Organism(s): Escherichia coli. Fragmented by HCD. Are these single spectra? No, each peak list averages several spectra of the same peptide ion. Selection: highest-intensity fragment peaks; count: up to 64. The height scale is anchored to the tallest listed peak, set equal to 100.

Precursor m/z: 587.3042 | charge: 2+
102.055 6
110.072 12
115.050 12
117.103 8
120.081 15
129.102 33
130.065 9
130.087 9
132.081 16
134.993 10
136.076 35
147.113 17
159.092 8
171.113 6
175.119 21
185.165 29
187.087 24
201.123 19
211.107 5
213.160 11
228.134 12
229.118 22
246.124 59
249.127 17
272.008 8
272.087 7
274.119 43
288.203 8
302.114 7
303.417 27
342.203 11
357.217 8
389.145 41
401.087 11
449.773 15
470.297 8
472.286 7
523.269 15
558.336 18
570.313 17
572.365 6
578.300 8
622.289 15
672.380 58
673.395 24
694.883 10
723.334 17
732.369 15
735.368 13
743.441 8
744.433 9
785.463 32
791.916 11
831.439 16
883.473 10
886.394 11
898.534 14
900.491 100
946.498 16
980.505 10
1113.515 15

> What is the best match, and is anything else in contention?
SWDINGNVIR
Reliability: 0.99

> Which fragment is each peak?
159.092	Imm-W
175.119	y1
246.124	a2
274.119	b2
288.203	y2
389.145	b3
558.336	y5
578.300	precursor-H2O²⁺
672.380	y6
673.395	y6 13C
785.463	y7
900.491	y8

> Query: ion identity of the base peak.
The identity of the m/z 900.491 peak is y8: the last 8 residues (DINGNVIR), charge 1+.

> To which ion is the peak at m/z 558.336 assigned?
Peak m/z 558.336 -> y5: the last 5 residues (GNVIR), charge 1+.

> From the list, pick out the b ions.
b2 and b3.

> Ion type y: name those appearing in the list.
y1, y2, y5, y6, y7 and y8.